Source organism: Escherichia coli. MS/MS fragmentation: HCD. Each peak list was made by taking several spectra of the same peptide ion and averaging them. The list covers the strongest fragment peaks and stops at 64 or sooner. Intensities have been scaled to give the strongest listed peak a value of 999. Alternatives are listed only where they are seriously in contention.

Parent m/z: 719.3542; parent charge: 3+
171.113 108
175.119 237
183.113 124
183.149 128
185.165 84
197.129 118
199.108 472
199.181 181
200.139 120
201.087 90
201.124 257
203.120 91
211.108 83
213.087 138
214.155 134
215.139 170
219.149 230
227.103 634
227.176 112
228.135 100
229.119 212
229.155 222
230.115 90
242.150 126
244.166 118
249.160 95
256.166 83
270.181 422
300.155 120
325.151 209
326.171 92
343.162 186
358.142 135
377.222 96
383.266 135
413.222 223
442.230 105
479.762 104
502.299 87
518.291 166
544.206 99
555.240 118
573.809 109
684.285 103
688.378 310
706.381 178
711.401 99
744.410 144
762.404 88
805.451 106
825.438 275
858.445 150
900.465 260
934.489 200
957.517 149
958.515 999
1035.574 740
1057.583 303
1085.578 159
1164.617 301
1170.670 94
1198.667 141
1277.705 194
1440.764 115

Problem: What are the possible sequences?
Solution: PEMADATYIEPIHWEVVR [secure]

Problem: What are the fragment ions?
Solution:
175.119 y1
199.108 a2
227.103 b2
358.142 b3
413.222 y6(2+)
502.299 y4
518.291 y8(2+)
544.206 b5
573.809 y9-18(2+)
688.378 y5
762.404 y12-18(2+)
825.438 y6
1035.574 y8
1164.617 y9
1277.705 y10
1440.764 y11

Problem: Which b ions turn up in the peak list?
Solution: b2, b3 and b5.